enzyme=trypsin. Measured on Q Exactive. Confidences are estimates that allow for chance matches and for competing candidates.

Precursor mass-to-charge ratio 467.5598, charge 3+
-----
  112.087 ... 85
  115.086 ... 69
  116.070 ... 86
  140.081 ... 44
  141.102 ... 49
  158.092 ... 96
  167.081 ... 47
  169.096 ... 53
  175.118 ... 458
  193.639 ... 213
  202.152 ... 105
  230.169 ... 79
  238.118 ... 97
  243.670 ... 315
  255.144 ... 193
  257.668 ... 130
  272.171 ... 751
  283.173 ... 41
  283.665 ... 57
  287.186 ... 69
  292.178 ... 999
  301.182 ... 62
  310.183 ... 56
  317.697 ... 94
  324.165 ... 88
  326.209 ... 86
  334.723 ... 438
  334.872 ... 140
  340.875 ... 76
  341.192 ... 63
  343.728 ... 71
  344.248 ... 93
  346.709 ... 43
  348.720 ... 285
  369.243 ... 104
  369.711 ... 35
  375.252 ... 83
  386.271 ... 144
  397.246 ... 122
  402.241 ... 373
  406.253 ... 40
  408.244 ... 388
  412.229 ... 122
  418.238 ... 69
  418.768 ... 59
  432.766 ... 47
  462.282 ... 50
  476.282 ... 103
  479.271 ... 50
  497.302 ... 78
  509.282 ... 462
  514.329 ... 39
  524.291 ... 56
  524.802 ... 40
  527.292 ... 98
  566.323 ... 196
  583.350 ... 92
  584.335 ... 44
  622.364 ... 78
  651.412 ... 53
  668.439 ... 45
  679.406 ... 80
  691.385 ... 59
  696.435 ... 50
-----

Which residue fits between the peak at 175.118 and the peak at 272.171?
The residue matching the gap of 97.053 is proline (P), residue mass 97.053.

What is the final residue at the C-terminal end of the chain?
It is arginine (R).

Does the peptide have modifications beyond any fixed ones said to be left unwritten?
Yes, report a TMT 6/10/11-plex tag on the N-terminus, phosphorylation on S3 and phosphorylation on S7.

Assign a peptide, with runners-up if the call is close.
1) [TMT6plex]-RQS[Phospho]LPAS[Phospho]PR 0.99

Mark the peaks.
175.118: y1
272.171: y2
386.271: b1
193.639: b1++
514.329: b2
257.668: b2++
158.092: y1-NH3
255.144: y2-NH3
341.192: y3-H3PO4
412.229: y4-H3PO4
509.282: y5-H3PO4
622.364: y6-H3PO4
497.302: b2-NH3
583.350: b3-H3PO4
292.178: b3-H3PO4++
696.435: b4-H3PO4
348.720: b4-H3PO4++
397.246: b5-H3PO4++
432.766: b6-H3PO4++
141.102: internal-PA-CO
169.096: internal-PA
112.087: imm. R-NH3
230.169: tag ion

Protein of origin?
MAP7 domain-containing protein 1 (MAP7D1, Q3KQU3), residues 440 to 448.